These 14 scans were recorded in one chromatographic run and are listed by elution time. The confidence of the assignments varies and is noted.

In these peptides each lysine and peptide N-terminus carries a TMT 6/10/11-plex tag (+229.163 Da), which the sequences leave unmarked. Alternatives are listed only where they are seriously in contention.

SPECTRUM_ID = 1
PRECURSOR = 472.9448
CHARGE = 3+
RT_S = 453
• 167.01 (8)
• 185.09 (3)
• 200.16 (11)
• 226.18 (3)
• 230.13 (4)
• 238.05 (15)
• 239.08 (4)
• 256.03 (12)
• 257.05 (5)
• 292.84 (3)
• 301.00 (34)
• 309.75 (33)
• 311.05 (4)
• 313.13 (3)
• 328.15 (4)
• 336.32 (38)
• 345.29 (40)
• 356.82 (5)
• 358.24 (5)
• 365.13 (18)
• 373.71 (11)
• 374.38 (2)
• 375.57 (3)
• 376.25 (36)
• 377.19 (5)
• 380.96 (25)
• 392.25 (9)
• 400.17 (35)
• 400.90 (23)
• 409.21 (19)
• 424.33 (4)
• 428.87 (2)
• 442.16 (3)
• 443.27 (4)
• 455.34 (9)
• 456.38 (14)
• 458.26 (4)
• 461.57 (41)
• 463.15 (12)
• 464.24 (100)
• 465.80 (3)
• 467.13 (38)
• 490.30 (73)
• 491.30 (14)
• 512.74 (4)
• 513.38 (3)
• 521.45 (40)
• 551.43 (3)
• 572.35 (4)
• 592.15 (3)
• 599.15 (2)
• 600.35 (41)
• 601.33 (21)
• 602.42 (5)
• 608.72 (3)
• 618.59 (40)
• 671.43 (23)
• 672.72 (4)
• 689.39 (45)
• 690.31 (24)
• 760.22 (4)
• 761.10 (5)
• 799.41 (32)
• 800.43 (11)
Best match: QIEAQQNK
Certainty: high, 99%
Theoretical neutral mass: 1415.8138 Da
Error: -0.9 ppm
Cleavages seen: 5 of 7
Labelled peaks: 309.75 [y3^2] | 336.32 [b4^2] | 373.71 [y4^2] | 376.25 [y1] | 377.19 [y1 M+1] | 400.17 [b5^2] | 409.21 [y5^2] | 443.27 [a2] | 455.34 [b6-18^2] | 464.24 [b6^2] | 467.13 [p-18^3] | 490.30 [y2] | 491.30 [y2 M+1] | 521.45 [b7^2] | 572.35 [a3] | 600.35 [b3] | 671.43 [b4] | 799.41 [b5] | 800.43 [b5 M+1]

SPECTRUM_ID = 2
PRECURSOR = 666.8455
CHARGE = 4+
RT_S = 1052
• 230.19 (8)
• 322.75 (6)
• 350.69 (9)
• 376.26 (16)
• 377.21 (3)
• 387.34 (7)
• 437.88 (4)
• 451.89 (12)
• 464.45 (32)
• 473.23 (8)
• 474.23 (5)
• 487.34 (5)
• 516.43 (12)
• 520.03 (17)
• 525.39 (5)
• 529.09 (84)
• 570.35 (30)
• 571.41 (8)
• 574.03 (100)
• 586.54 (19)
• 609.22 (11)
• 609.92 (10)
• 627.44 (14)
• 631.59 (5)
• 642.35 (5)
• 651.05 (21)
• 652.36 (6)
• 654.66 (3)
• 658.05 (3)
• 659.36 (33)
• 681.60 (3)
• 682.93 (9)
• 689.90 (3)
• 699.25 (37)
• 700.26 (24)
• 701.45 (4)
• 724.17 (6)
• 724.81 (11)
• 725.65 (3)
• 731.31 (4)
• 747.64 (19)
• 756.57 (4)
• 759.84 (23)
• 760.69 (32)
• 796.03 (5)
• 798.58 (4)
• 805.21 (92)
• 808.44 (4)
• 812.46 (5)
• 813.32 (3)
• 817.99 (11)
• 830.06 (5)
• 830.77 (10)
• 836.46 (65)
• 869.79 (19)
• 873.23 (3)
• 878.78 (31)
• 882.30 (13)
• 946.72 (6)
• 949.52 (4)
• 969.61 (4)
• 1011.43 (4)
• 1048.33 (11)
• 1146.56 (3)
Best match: REEEEEDAFEDEKPPK
Certainty: high, 99%
Theoretical neutral mass: 2663.3535 Da
Error: -0.2 ppm
Cleavages seen: 13 of 15
Labelled peaks: 322.75 [b3^2] | 376.26 [y1] | 377.21 [y1 M+1] | 387.34 [b4^2] | 451.89 [b5^2] | 464.45 [y4^2] | 473.23 [y2] | 487.34 [a2] | 516.43 [b6^2] | 529.09 [y5^2] | 570.35 [y3] | 571.41 [y3 M+1] | 574.03 [b7^2] | 586.54 [y6^2] | 609.22 [b8^2] | 627.44 [b3-17] | 651.05 [y7^2] | 682.93 [b9^2] | 699.25 [b13^3] | 724.81 [y8^2] | 747.64 [b10^2] | 759.84 [y9^2] | 805.21 [b11^2] | 869.79 [b12^2] | 882.30 [y11^2] | 946.72 [y12^2] | 1048.33 [b13^2] | 1146.56 [b7]

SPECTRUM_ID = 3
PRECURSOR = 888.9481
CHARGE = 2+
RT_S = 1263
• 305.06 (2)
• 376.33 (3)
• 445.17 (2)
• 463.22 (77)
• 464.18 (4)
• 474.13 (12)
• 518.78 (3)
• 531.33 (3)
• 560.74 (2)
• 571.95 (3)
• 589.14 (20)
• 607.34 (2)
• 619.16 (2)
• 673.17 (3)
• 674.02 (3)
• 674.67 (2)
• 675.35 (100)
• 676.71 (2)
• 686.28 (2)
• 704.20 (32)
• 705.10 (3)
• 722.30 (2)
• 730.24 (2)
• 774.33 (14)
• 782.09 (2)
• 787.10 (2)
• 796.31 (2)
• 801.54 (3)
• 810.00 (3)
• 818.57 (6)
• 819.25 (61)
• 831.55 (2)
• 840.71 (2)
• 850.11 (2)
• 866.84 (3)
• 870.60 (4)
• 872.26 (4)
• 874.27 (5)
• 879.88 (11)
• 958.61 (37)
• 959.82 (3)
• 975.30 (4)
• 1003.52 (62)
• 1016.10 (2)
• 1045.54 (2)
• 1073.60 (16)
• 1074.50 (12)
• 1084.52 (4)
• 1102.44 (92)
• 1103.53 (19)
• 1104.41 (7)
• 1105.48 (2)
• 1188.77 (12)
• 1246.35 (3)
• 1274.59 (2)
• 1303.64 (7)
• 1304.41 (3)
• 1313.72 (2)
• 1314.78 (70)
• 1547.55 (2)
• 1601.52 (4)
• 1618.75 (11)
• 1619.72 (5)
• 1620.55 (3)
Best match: EDDDDALVPDSK
Certainty: high, 99%
Theoretical neutral mass: 1775.8831 Da
Error: -0.8 ppm
Cleavages seen: 8 of 11
Labelled peaks: 376.33 [y1] | 463.22 [y2] | 464.18 [y2 M+1] | 474.13 [b2] | 589.14 [b3] | 675.35 [y4] | 686.28 [b4-18] | 704.20 [b4] | 705.10 [b4 M+1] | 774.33 [y5] | 819.25 [b5] | 870.60 [y6-17] | 872.26 [b6-18] | 879.88 [p-18^2] | 958.61 [y7] | 975.30 [a7] | 1003.52 [b7] | 1073.60 [y8] | 1074.50 [y8 M+1] | 1084.52 [b8-18] | 1102.44 [b8] | 1103.53 [b8 M+1] | 1188.77 [y9] | 1303.64 [y10] | 1314.78 [b10]

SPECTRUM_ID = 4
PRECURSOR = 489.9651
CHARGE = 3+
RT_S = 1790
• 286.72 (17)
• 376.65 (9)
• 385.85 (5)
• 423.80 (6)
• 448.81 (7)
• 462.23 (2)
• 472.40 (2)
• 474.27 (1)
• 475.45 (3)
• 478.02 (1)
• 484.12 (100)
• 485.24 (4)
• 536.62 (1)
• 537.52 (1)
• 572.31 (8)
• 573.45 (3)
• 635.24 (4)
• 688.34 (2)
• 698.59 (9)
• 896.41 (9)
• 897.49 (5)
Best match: ELPEPTPVK
Certainty: high, 99%
Theoretical neutral mass: 1466.8750 Da
Error: -1.1 ppm
Cleavages seen: 4 of 8
Labelled peaks: 286.72 [y3^2] | 376.65 [y1 or y5-18^2] | 385.85 [y5^2] | 448.81 [b6^2] | 472.40 [b2] | 475.45 [y2] | 484.12 [p-18^3] | 572.31 [y3] | 573.45 [y3 M+1] | 698.59 [b4] | 896.41 [b6] | 897.49 [b6 M+1]

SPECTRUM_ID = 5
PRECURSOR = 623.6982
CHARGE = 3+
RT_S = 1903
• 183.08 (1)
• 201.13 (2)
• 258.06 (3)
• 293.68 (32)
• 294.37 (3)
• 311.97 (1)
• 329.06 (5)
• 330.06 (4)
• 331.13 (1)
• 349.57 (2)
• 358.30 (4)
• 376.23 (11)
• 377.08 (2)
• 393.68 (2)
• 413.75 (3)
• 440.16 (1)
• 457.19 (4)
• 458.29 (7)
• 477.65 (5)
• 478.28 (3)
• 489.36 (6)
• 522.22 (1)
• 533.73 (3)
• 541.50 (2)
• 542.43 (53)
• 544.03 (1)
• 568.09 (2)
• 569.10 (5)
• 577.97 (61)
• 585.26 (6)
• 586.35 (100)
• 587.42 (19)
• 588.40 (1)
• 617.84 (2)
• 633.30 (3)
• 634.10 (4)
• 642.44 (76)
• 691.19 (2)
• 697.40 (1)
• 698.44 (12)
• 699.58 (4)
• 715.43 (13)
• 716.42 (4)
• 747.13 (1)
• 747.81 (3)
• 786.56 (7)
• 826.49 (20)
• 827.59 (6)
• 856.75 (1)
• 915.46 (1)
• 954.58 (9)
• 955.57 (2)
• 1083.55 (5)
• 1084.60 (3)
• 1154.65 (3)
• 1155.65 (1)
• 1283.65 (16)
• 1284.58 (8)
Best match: QVQLQQEAEPLK
Certainty: high, 99%
Theoretical neutral mass: 1868.0773 Da
Error: -2.4 ppm
Cleavages seen: 10 of 11
Labelled peaks: 293.68 [y3^2] | 376.23 [y1] | 377.08 [y1 M+1] | 457.19 [b2] | 458.29 [y6^2] | 489.36 [y2] | 542.43 [b7^2] | 577.97 [b8^2] | 585.26 [b3] | 586.35 [y3] | 587.42 [y3 M+1] | 633.30 [b9-18^2] | 642.44 [b9^2] | 698.44 [b4] | 699.58 [b4 M+1] | 715.43 [y4] | 716.42 [y4 M+1] | 786.56 [y5] | 826.49 [b5] | 827.59 [b5 M+1] | 915.46 [y6] | 954.58 [b6] | 955.57 [b6 M+1] | 1083.55 [b7] | 1084.60 [b7 M+1] | 1154.65 [b8] | 1155.65 [b8 M+1] | 1283.65 [b9]

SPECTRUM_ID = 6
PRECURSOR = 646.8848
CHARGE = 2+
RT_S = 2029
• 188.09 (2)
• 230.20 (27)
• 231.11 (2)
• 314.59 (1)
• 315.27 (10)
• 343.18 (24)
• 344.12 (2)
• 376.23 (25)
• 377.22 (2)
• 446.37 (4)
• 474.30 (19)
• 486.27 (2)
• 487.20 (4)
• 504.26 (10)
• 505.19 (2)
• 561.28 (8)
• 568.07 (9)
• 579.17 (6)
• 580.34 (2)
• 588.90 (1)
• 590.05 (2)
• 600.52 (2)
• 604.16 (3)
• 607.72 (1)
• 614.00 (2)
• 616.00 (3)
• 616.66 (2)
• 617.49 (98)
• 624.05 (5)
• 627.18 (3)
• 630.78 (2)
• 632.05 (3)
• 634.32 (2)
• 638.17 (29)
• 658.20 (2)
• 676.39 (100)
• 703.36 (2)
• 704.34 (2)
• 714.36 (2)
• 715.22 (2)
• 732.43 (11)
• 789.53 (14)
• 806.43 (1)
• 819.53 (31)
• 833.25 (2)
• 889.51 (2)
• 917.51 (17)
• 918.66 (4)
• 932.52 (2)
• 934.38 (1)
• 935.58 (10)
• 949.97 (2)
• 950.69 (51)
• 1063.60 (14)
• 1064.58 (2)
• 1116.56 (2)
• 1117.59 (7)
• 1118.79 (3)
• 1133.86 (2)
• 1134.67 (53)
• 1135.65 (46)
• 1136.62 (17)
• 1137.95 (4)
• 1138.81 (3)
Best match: LMSDLQK
Certainty: high, 99%
Theoretical neutral mass: 1291.7576 Da
Error: -1.9 ppm
Cleavages seen: 6 of 6
Labelled peaks: 315.27 [a1] | 343.18 [b1] | 376.23 [y1] | 377.22 [y1 M+1] | 446.37 [a2] | 474.30 [b2] | 487.20 [y2-17] | 504.26 [y2] | 505.19 [y2 M+1] | 561.28 [b3] | 617.49 [y3] | 638.17 [p-18^2] | 676.39 [b4] | 714.36 [y4-18] | 732.43 [y4] | 789.53 [b5] | 819.53 [y5] | 917.51 [b6] | 918.66 [b6 M+1] | 950.69 [y6]

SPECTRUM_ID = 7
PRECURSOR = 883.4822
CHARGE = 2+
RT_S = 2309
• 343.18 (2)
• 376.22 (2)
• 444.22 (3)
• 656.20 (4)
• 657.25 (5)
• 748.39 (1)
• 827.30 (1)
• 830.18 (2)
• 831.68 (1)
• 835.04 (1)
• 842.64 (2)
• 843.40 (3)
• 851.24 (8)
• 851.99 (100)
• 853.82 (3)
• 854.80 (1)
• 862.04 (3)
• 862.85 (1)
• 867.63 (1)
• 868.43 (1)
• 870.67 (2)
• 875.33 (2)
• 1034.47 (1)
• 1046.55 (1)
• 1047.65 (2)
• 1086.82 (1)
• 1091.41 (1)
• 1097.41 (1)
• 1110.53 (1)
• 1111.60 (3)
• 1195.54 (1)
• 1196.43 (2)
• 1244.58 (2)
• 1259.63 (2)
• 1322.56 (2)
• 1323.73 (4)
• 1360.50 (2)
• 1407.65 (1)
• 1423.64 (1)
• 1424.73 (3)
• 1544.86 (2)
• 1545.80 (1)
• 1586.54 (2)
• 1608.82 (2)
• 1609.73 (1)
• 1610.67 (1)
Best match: ITPDMTLQNM[Oxidation]K
Certainty: low, 45%
Lower-ranked matches: ITPDM[Oxidation]TLQNMK - low, 45%
Localization is not certain.
Labelled peaks under the best match: 376.22 [y1] | 444.22 [b2] | 656.20 [b4] | 1111.60 [b8-18]

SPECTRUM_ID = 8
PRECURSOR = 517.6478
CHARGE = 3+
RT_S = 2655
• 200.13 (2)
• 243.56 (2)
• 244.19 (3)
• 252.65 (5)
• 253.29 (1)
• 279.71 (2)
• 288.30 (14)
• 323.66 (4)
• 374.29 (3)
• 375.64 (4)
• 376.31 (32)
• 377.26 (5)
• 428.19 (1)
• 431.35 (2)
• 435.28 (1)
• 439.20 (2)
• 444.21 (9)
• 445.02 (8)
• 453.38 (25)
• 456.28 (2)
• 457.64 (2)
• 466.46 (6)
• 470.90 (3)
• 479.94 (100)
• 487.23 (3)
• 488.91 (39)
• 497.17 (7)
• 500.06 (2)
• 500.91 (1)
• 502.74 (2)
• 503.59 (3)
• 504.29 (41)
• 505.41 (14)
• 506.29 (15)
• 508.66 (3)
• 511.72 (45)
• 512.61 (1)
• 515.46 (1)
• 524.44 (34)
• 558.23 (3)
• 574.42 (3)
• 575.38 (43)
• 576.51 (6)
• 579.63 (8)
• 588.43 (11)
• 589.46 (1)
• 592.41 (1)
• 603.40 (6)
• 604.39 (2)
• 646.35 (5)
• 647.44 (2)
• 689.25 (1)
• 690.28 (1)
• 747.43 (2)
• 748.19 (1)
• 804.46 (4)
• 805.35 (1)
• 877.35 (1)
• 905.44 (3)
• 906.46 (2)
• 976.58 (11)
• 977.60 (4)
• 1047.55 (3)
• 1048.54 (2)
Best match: LLFSNTAAQK
Certainty: high, 99%
Theoretical neutral mass: 1549.9234 Da
Error: -1.2 ppm
Cleavages seen: 7 of 9
Labelled peaks: 252.65 [y2^2] | 288.30 [y3^2] | 323.66 [y4^2] | 374.29 [y5^2] | 376.31 [y1] | 377.26 [y1 M+1] | 444.21 [b6-18^2] | 453.38 [b6^2] | 456.28 [b2] | 479.94 [b7-18^2] | 487.23 [y2-17] | 488.91 [b7^2] | 504.29 [y2] | 505.41 [y2 M+1] | 511.72 [p-18^3] | 524.44 [b8^2] | 575.38 [y3] | 576.51 [y3 M+1] | 588.43 [b9^2] | 603.40 [b3] | 604.39 [b3 M+1] | 646.35 [y4] | 647.44 [y4 M+1] | 747.43 [y5] | 804.46 [b5] | 805.35 [b5 M+1] | 905.44 [b6] | 906.46 [b6 M+1] | 976.58 [b7] | 977.60 [b7 M+1] | 1047.55 [b8] | 1048.54 [b8 M+1]

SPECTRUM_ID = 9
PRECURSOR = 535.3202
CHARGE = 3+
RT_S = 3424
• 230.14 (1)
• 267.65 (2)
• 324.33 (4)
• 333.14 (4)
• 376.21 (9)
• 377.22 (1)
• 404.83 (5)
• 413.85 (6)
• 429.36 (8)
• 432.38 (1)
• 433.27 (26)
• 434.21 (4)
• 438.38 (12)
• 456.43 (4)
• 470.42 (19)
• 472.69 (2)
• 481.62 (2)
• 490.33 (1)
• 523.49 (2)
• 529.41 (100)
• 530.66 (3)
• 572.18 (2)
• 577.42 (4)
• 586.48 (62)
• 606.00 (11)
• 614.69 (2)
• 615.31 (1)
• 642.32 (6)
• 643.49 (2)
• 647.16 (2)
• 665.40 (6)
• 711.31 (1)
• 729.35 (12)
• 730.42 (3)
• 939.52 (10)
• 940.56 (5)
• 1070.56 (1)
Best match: ELGISPIMTGK
Certainty: high, 99%
Theoretical neutral mass: 1602.9421 Da
Error: -2.0 ppm
Cleavages seen: 7 of 10
Labelled peaks: 333.14 [y4^2] | 376.21 [y1] | 377.22 [y1 M+1] | 404.83 [b6-18^2] | 413.85 [b6^2] | 429.36 [y6-18^2] | 433.27 [y2] | 434.21 [y2 M+1] | 438.38 [y6^2] | 470.42 [b7^2] | 577.42 [b9-18^2] | 586.48 [b9^2] | 606.00 [b10-18^2] | 642.32 [b4] | 643.49 [b4 M+1] | 665.40 [y4] | 729.35 [b5] | 730.42 [b5 M+1] | 939.52 [b7] | 940.56 [b7 M+1] | 1070.56 [b8]

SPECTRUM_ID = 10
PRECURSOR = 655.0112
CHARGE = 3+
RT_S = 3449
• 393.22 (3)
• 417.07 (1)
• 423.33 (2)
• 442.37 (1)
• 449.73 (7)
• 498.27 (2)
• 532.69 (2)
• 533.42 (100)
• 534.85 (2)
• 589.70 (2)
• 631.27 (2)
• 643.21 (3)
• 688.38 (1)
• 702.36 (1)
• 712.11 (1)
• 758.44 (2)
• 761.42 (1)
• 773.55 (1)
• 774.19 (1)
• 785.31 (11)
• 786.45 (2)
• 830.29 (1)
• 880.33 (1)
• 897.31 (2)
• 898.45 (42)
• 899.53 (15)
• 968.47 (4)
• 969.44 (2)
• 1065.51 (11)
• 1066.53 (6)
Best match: APEEELPPLDPEEIR
Certainty: fairly high, 90%
Theoretical neutral mass: 1962.0149 Da
Error: -1.6 ppm
Cleavages seen: 5 of 14
Labelled peaks: 393.22 [b5^2] | 449.73 [b6^2] | 498.27 [b7^2] | 533.42 [y9^2] | 643.21 [y5] | 758.44 [y6] | 785.31 [b5] | 786.45 [b5 M+1] | 898.45 [b6] | 899.53 [b6 M+1] | 968.47 [y8] | 969.44 [y8 M+1] | 1065.51 [y9] | 1066.53 [y9 M+1]

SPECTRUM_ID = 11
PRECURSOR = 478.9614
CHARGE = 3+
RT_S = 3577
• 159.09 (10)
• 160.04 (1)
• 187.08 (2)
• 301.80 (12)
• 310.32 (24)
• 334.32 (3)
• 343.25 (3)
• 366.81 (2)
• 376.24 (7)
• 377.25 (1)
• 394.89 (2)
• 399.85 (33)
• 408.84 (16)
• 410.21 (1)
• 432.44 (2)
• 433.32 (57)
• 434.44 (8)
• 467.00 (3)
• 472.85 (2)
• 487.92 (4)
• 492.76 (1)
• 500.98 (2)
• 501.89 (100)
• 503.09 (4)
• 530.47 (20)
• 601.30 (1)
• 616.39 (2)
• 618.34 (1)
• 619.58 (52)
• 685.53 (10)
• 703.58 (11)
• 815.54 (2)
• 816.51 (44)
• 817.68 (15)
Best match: ATITSLWGK
Certainty: high, 99%
Theoretical neutral mass: 1433.8648 Da
Error: -1.7 ppm
Cleavages seen: 5 of 8
Labelled peaks: 159.09 [immonium W] | 310.32 [y3^2] | 343.25 [b5-18^2] | 366.81 [y4^2] | 376.24 [y1] | 377.25 [y1 M+1] | 399.85 [b6-18^2] | 408.84 [b6^2] | 433.32 [y2] | 434.44 [y2 M+1] | 501.89 [b7^2] | 530.47 [b8^2] | 616.39 [b4] | 619.58 [y3] | 703.58 [b5] | 816.51 [b6] | 817.68 [b6 M+1]

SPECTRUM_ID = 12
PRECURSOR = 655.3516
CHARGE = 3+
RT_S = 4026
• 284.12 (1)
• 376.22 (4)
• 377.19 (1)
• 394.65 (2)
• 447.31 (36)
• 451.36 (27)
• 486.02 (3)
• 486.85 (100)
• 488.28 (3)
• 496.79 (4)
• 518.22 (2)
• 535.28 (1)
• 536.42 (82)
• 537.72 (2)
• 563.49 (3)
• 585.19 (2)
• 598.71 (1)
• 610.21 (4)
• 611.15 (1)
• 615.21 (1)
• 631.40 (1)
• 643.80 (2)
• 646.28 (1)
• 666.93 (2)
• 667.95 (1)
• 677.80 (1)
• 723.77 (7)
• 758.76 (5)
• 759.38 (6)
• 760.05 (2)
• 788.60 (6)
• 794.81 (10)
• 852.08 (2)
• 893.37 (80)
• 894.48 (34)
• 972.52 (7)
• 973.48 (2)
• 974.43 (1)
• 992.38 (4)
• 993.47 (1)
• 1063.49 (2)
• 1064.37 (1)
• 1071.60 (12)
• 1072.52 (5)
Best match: GLYPQLAVPDAFNSSR
Certainty: fairly high, 90%
Theoretical neutral mass: 1963.0366 Da
Error: -1.9 ppm
Cleavages seen: 5 of 15
Labelled peaks: 447.31 [y8^2] | 451.36 [b6^2] | 486.85 [b7^2] | 496.79 [y9^2] | 536.42 [b8^2] | 610.21 [y5] | 611.15 [y5 M+1] | 643.80 [y12-18^2] | 852.08 [b14^2] | 893.37 [y8] | 894.48 [y8 M+1] | 972.52 [b7] | 973.48 [b7 M+1] | 992.38 [y9] | 993.47 [y9 M+1] | 1063.49 [y10] | 1064.37 [y10 M+1] | 1071.60 [b8] | 1072.52 [b8 M+1]

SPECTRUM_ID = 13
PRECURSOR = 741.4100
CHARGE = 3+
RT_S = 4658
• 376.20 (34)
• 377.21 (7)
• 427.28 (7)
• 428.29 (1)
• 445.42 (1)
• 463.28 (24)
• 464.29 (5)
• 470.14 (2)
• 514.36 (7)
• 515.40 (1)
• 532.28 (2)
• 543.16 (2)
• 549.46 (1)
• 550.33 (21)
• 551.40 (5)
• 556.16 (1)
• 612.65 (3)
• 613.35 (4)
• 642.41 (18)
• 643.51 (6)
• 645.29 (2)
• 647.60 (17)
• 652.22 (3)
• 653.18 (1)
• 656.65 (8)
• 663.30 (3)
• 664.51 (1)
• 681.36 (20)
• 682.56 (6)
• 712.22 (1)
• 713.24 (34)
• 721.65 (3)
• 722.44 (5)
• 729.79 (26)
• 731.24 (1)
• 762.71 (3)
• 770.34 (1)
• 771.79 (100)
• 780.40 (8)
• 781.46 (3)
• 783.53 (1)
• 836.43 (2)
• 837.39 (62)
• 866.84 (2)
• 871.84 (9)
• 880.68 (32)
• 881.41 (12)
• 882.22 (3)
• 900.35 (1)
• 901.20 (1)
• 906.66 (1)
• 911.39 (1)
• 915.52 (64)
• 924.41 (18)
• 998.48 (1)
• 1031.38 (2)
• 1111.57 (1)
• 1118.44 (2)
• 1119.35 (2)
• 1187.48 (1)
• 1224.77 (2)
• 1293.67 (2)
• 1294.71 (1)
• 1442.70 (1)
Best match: SILVPNEELSMVMSSK
Certainty: high, 99%
Theoretical neutral mass: 2221.2104 Da
Error: -1.0 ppm
Cleavages seen: 9 of 15
Labelled peaks: 376.20 [y1] | 377.21 [y1 M+1] | 427.28 [b6^2] | 463.28 [y2] | 464.29 [y2 M+1] | 532.28 [y3-18] | 550.33 [y3] | 551.40 [y3 M+1] | 613.35 [b9^2] | 642.41 [b4] | 643.51 [b4 M+1] | 647.60 [b10-18^2] | 656.65 [b10^2] | 663.30 [y4-18] | 681.36 [y4] | 682.56 [y4 M+1] | 713.24 [b11-18^2] | 771.79 [b12^2] | 780.40 [y5] | 781.46 [y5 M+1] | 837.39 [b13^2] | 871.84 [b14-18^2 or b14-17^2] | 880.68 [b14^2] | 924.41 [b15^2] | 1293.67 [b10-18]

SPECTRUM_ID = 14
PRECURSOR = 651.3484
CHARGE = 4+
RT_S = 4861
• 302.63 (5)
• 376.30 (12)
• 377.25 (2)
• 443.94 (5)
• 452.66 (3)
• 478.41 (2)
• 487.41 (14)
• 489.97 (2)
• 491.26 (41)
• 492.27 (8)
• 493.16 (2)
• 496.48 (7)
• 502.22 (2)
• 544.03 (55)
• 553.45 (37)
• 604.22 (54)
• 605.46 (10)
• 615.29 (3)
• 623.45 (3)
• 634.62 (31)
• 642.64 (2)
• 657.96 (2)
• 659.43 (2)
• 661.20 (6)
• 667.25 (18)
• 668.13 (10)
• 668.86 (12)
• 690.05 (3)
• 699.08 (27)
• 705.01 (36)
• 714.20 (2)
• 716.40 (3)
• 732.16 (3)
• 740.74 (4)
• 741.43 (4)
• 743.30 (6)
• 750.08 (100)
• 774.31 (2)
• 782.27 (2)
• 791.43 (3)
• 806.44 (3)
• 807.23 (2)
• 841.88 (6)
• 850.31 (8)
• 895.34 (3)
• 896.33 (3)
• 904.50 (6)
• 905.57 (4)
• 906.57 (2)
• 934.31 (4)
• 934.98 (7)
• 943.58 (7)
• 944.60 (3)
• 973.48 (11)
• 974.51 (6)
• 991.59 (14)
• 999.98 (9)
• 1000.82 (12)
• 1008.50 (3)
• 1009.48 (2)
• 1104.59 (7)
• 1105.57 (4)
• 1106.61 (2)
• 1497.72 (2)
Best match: MTLDTLSIYETPSM[Oxidation]GLLDK
Certainty: high, 99%
Theoretical neutral mass: 2601.3687 Da
Error: -1.6 ppm
Cleavages seen: 12 of 18
Labelled peaks: 302.63 [y3^2] | 376.30 [y1] | 377.25 [y1 M+1] | 491.26 [y2] | 492.27 [y2 M+1] | 553.45 [y8^2] | 604.22 [y3 or y9^2] | 634.62 [b9^2] | 659.43 [y10-18^2] | 699.08 [b10^2] | 750.08 [y11^2] | 791.43 [b5] | 806.44 [y12^2] | 850.31 [y13^2] | 943.58 [b15^2] | 973.48 [b7-18] | 974.51 [b7-18 M+1] | 999.98 [b16^2] | 1008.50 [y7] | 1009.48 [y7 M+1] | 1104.59 [b8] | 1497.72 [b11]

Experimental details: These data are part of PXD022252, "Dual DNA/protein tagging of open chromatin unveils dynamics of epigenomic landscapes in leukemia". Species sampled: Homo sapiens. Protein cleavage by trypsin. Acquisition: CID on LTQ Orbitrap. The fragment scans are low resolution (about ±0.5 m/z).